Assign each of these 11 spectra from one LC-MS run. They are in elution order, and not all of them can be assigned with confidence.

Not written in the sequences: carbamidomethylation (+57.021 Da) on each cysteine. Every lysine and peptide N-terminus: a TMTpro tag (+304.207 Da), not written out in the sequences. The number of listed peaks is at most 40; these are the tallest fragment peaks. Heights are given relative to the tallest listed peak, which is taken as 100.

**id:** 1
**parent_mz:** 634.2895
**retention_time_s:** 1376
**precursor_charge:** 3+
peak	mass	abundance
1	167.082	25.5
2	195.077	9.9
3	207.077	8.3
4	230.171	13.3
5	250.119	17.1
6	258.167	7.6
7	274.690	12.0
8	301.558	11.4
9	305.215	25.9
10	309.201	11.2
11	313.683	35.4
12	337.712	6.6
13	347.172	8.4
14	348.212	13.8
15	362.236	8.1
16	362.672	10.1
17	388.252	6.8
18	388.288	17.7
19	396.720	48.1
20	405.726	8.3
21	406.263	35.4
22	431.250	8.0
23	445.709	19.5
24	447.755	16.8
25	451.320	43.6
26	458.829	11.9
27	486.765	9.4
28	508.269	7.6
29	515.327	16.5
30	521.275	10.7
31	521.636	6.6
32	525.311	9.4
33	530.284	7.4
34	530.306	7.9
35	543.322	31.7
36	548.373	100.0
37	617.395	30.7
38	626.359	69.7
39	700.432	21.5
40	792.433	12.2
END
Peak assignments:
274.690 → y2(2+)
305.215 → whole tag
309.201 → y3-H3PO4(2+)
313.683 → b3-H3PO4(2+)
362.672 → b3(2+)
406.263 → b1
445.709 → b5-H3PO4(2+)
451.320 → y1
515.327 → a2
525.311 → b2-H2O
543.322 → b2
548.373 → y2
617.395 → y3-H3PO4
626.359 → b3-H3PO4
Assignment: THT[+79.9663]PS[+79.9663]PTS[+79.9663]PK
Match confidence: probable
Could also be: THT[+79.9663]PSPT[+79.9663]S[+79.9663]PK (outside chance)
Positional isomers that this scan does not fully resolve.
Share of listed intensity explained: 58%; Backbone bonds with an ion: 5 of 9; Stretches of unproven order: P4-S8

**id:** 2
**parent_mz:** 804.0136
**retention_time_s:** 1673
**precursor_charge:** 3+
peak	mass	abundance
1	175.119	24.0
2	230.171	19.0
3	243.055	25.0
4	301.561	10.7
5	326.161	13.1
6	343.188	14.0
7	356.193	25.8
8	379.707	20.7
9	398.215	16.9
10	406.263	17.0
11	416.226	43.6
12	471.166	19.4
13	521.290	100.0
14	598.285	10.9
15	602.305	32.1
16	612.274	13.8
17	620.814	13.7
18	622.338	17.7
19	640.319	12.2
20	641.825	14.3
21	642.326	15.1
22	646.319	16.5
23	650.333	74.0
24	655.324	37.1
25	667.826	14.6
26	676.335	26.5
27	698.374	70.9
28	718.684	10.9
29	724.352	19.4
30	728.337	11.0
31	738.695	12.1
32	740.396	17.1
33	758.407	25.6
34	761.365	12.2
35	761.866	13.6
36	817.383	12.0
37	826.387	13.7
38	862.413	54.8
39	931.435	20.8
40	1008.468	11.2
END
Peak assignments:
175.119 → y1
343.188 → int. WR
379.707 → y6(2+)
398.215 → y4-H2O
406.263 → b1
416.226 → y4
521.290 → b2
622.338 → a3
641.825 → y11-H3PO4(2+)
642.326 → y11-H3PO4(2+) isotope
650.333 → b3
740.396 → y6-H2O
758.407 → y6
862.413 → b5
931.435 → b6-H3PO4
Assignment: TDEPDS[+79.9663]PS[+79.9663]SRDWRPGSR via the M+1 peak
Match confidence: uncertain
Could also be: TDEPDS[+79.9663]PSS[+79.9663]RDWRPGSR via the M+1 peak (uncertain)
Positional isomers that this scan does not fully resolve.

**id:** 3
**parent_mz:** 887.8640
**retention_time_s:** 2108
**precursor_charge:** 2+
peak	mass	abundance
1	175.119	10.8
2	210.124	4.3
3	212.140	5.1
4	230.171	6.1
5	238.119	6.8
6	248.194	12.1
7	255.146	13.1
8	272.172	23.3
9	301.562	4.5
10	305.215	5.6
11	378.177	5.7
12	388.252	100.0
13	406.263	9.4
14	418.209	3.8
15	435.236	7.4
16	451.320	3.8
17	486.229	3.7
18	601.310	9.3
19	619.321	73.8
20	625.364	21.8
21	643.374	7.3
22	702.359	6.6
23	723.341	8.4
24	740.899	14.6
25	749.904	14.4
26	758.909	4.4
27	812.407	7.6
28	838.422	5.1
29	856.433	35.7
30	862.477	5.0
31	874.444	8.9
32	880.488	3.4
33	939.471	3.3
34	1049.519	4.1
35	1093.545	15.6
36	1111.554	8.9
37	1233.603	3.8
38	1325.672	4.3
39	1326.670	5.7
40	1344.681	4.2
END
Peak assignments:
175.119 → y1
255.146 → y2-NH3
272.172 → y2
305.215 → whole tag
418.209 → y3-NH3
435.236 → y3
486.229 → b1
601.310 → y5-H2O
619.321 → y5
702.359 → y6-H3PO4
723.341 → b4-H3PO4
856.433 → y8-H3PO4
Assignment: T[+79.9663]PGT[+79.9663]PGT[+79.9663]PSYPR
Match confidence: probable
Share of listed intensity explained: 40%; Backbone bonds with an ion: 5 of 11; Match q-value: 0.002; Stretches of unproven order: P2-T7, P8-S9

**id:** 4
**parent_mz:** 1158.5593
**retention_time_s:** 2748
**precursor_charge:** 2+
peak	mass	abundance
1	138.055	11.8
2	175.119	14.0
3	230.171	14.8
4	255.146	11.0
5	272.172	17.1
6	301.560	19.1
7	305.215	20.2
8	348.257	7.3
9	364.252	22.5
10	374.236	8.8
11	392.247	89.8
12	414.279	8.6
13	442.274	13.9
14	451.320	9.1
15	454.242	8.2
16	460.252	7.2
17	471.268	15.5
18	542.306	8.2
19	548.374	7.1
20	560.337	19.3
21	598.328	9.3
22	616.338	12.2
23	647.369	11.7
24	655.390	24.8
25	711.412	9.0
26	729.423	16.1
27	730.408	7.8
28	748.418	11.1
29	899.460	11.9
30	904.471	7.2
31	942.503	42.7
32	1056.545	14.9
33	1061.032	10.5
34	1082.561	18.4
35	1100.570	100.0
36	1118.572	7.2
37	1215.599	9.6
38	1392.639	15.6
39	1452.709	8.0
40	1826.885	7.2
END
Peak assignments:
175.119 → y1
255.146 → y2-NH3
272.172 → y2
305.215 → whole tag
364.252 → a1
392.247 → b1
460.252 → y4
560.337 → b3
647.369 → b4
730.408 → b5-H2O
748.418 → b5
904.471 → b7-H3PO4
942.503 → y9
1082.561 → y11-H2O
1100.570 → y11
1118.572 → b9-H3PO4
1215.599 → y12
1826.885 → y19-H3PO4
Assignment: SPASTSS[+79.9663]VN[+0.9840]GTPGSQLSTPR
Match confidence: probable
Share of listed intensity explained: 62%; Backbone bonds with an ion: 10 of 19; Stretches of unproven order: P2-A3, S6-V8, G10-T11, P12-L16, S17-T18

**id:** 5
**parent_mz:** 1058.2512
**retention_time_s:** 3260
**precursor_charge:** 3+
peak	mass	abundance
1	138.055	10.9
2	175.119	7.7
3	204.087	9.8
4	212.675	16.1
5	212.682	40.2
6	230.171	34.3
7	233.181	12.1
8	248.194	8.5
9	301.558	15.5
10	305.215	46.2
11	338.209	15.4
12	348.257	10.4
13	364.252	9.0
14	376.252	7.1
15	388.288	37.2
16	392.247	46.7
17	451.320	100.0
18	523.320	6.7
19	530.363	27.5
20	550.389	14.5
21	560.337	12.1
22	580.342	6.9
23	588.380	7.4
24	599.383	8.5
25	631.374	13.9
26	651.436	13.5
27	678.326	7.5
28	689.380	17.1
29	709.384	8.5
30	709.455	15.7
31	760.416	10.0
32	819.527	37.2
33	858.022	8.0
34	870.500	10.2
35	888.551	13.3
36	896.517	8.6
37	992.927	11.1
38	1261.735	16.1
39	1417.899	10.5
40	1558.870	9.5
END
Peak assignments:
305.215 → whole tag
364.252 → a1
392.247 → b1
451.320 → y1
530.363 → int. PK
550.389 → y2
560.337 → b3
631.374 → b7-H3PO4(2+)
651.436 → y3
689.380 → b4
709.455 → y8-H3PO4(2+)
760.416 → b5
819.527 → y5
858.022 → y11-H3PO4(2+)
888.551 → y6-H3PO4
1261.735 → b7-H3PO4
1417.899 → y8-H3PO4
1558.870 → b10-H3PO4
Assignment: SPAEAKS[+79.9663]PAEPKS[+79.9663]PATVK via the M+1 peak
Match confidence: secure
Share of listed intensity explained: 58%; Backbone bonds with an ion: 8 of 17; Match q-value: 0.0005; Stretches of unproven order: P2-A3, K6-S13, P14-A15

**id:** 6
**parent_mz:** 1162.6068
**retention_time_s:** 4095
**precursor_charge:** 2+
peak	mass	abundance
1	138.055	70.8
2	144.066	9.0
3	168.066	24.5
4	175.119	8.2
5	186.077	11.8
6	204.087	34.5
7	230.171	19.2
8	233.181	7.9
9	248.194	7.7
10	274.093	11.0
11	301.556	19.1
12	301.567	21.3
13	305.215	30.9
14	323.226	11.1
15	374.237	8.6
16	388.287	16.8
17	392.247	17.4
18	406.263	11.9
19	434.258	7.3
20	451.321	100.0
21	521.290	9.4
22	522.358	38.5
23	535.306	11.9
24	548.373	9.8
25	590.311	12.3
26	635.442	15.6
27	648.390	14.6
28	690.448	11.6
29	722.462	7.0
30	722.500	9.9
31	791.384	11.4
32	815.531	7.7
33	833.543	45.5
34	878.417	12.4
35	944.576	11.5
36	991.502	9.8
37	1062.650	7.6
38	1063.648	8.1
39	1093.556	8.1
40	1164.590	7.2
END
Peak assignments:
305.215 → whole tag
392.247 → b1
451.321 → y1
521.290 → b2
522.358 → y2
590.311 → b3-H3PO4
635.442 → y3
791.384 → b5-H3PO4
815.531 → y5-H2O
833.543 → y5
878.417 → b6-H3PO4
944.576 → y6-NH3
991.502 → b7-H3PO4
1062.650 → y7
1063.648 → y7 isotope
Assignment: SES[+79.9663]NSSITATQPTLAK via the M+1 peak
Match confidence: favoured
Could also be: SESNS[+79.9663]SITATQPTLAK via the M+1 peak (outside chance); SESNSS[+79.9663]ITATQPTLAK via the M+1 peak (outside chance)
Positional isomers that this scan does not fully resolve.

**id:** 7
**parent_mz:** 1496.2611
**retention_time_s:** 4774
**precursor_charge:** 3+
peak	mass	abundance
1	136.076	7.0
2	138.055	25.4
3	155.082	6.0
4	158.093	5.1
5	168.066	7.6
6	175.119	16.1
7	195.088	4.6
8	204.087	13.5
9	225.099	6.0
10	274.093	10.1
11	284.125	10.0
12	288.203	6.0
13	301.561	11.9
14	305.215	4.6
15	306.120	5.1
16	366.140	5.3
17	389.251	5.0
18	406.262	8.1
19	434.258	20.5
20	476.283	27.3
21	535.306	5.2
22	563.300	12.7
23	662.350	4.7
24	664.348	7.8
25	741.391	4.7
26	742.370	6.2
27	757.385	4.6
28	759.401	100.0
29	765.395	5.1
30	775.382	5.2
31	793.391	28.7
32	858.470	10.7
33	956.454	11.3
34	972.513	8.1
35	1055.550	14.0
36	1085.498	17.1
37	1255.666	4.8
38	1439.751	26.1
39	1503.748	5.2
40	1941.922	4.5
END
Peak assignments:
136.076 → imm(Y)
155.082 → int. PG
158.093 → y1-NH3
175.119 → y1
195.088 → int. HG
284.125 → int. GEP
288.203 → y2
305.215 → whole tag
389.251 → y3
406.262 → a1
434.258 → b1
476.283 → y4
535.306 → a2
563.300 → b2
662.350 → y6
664.348 → b3
741.391 → y7-H2O
742.370 → y7-NH3
759.401 → y7
765.395 → a4
775.382 → b4-H2O
793.391 → b4
858.470 → y8
956.454 → b5
972.513 → y9
1055.550 → y10-CH4SO
1085.498 → b6
1255.666 → y12-CH4SO
1439.751 → y14-CH4SO
1503.748 → y14
Assignment: EETEYEYS[+79.9663]GSEEEDDS[+79.9663]HGEEGEPSSIM[+15.9949]NVPGESTLR via the M+2 peak
Match confidence: outside chance
Could also be: EETEYEYS[+79.9663]GS[+79.9663]EEEDDSHGEEGEPSSIM[+15.9949]NVPGESTLR via the M+2 peak (outside chance); EETEYEYSGS[+79.9663]EEEDDS[+79.9663]HGEEGEPSSIM[+15.9949]NVPGESTLR via the M+2 peak (outside chance); EETEYEY[+79.9663]SGSEEEDDS[+79.9663]HGEEGEPSSIM[+15.9949]NVPGESTLR via the M+2 peak (outside chance)
Positional isomers that this scan does not fully resolve.

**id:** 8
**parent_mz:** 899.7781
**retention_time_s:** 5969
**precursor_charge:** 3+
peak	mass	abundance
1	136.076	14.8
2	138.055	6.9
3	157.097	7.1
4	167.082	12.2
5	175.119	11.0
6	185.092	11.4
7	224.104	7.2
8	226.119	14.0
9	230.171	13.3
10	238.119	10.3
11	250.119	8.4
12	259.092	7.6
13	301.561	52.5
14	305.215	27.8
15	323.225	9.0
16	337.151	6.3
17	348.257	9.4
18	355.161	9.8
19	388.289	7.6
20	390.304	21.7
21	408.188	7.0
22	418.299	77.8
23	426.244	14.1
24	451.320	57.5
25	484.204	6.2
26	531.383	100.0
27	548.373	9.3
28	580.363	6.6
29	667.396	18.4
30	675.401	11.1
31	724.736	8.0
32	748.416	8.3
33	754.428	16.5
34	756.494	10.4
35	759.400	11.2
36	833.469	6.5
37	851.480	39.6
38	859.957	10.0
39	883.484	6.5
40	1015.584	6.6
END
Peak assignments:
157.097 → int. PS-CO
167.082 → int. PS-H2O
185.092 → int. PS
226.119 → int. PQ
259.092 → int. EE
305.215 → whole tag
337.151 → int. PQE-H2O
355.161 → int. PQE
390.304 → a1
418.299 → b1
426.244 → y5(2+)
451.320 → y1
484.204 → int. PQEE
531.383 → b2
580.363 → y2
667.396 → y3
754.428 → y4
756.494 → b4
833.469 → y5-H2O
851.480 → y5
Assignment: IIPQEELNS[+79.9663]PTS[+79.9663]APSSEK via the M+2 peak
Match confidence: uncertain
Could also be: IIPQEELNS[+79.9663]PT[+79.9663]SAPSSEK via the M+2 peak (outside chance); IIPQEELNSPT[+79.9663]S[+79.9663]APSSEK via the M+2 peak (outside chance)
Positional isomers that this scan does not fully resolve.

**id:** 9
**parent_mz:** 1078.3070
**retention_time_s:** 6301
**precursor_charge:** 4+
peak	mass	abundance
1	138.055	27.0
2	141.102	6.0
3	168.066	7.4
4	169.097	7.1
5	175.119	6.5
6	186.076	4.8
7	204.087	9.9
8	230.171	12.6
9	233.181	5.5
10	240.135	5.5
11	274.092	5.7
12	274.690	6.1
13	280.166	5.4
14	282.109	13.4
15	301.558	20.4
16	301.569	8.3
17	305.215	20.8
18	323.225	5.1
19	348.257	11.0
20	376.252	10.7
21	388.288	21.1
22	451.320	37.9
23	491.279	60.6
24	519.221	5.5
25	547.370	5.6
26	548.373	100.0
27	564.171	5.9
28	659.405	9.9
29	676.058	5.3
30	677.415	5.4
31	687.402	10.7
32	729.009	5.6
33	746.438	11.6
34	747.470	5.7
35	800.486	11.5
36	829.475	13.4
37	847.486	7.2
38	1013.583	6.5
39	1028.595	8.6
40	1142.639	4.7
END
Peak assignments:
141.102 → int. PA-CO
169.097 → int. PA
240.135 → int. PAA
274.690 → y2(2+)
305.215 → whole tag
348.257 → a1
376.252 → b1
451.320 → y1
491.279 → b2
548.373 → y2
659.405 → y3-H2O
677.415 → y3
687.402 → b4
746.438 → y4-H2O
800.486 → b5
847.486 → y5-H2O
1028.595 → b7
1142.639 → b8
Assignment: ADPVLLN[+0.9840]NHS[+79.9663]NLKPAPT[+79.9663]VPAAPSSPDATSEPK via the M+1 peak
Match confidence: favoured
Could also be: ADPVLLNNHSNLKPAPTVPAAPSS[+79.9663]PDATS[+79.9663]EPK via the M+2 peak (outside chance)

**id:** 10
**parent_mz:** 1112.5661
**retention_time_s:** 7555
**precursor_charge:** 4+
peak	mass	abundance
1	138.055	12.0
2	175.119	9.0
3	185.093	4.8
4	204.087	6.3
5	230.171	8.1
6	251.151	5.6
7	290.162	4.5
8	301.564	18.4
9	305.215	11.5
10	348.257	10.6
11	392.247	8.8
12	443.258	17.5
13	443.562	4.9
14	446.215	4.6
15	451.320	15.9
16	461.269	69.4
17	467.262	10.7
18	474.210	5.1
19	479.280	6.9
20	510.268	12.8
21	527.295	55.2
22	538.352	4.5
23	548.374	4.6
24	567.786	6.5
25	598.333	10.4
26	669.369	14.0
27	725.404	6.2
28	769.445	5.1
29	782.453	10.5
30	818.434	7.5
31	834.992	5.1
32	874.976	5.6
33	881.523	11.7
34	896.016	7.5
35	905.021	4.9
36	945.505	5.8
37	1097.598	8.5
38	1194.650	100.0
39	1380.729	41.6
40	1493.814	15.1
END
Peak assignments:
175.119 → y1
185.093 → int. PS
251.151 → int. HL
305.215 → whole tag
392.247 → b1
461.269 → b2-H3PO4
510.268 → y5-NH3
527.295 → y5
567.786 → b7(2+)
598.333 → y6
669.369 → y7
769.445 → b12-H3PO4(2+)
782.453 → y8
818.434 → b12(2+)
874.976 → b13(2+)
881.523 → y9
905.021 → b15-H3PO4(2+)
945.505 → b15-NH3(2+)
1097.598 → y11
1194.650 → y12
1380.729 → y13
1493.814 → y14
Assignment: SS[+79.9663]PPRPQPPPPLLGTVSS[+79.9663]PSSSPTHLWPSEVIAAPPSAR via the M+1 peak
Match confidence: outside chance
Could also be: SS[+79.9663]PPRPQPPPPLLGTVSSPSSS[+79.9663]PTHLWPSEVIAAPPSAR via the M+1 peak (outside chance); SS[+79.9663]PPRPQPPPPLLGTVSSPSS[+79.9663]SPTHLWPSEVIAAPPSAR via the M+1 peak (outside chance); SS[+79.9663]PPRPQPPPPLLGTVSSPS[+79.9663]SSPTHLWPSEVIAAPPSAR via the M+1 peak (outside chance)
Positional isomers that this scan does not fully resolve.

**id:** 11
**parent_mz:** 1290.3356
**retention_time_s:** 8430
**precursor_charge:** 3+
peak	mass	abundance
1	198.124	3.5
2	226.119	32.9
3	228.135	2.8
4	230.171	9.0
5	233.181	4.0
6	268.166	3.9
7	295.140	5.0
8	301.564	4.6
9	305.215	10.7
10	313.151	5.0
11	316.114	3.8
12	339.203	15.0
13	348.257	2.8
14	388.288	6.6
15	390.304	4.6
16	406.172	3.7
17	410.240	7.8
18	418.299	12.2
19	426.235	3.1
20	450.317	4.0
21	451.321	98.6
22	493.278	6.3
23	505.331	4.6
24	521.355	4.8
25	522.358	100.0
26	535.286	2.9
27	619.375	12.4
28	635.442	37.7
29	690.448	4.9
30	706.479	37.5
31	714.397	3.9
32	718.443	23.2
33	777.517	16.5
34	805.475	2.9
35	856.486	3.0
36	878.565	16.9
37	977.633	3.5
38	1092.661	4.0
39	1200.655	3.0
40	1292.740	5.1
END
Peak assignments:
198.124 → int. PQ-CO
226.119 → int. PQ
228.135 → int. IN
305.215 → whole tag
316.114 → int. AED
339.203 → int. PQL
390.304 → a1
410.240 → int. PQLA
418.299 → b1
451.321 → y1
505.331 → b2
522.358 → y2
619.375 → b3
635.442 → y3
690.448 → a4
706.479 → y4
718.443 → b4
777.517 → y5
805.475 → b5
878.565 → y6
977.633 → y7
1092.661 → y8
1292.740 → y10
Assignment: LSNVSS[+79.9663]SGSINLLES[+79.9663]PQLATLAEDVTAALAK via the M+1 peak
Match confidence: outside chance
Could also be: LSNVSSS[+79.9663]GSINLLES[+79.9663]PQLATLAEDVTAALAK via the M+1 peak (outside chance); LSNVSSSGS[+79.9663]INLLES[+79.9663]PQLATLAEDVTAALAK via the M+1 peak (outside chance); LSNVSS[+79.9663]SGSINLLESPQLAT[+79.9663]LAEDVTAALAK via the M+1 peak (outside chance)
Positional isomers that this scan does not fully resolve.

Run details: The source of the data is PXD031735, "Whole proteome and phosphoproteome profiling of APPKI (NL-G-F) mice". Taxonomy: Mus musculus. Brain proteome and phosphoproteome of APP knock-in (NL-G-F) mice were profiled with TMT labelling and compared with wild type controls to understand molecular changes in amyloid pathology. Sample conditions: material: brain. Protein cleavage by trypsin. Mass spectrometer: Q Exactive HF. Fragmentation method: HCD.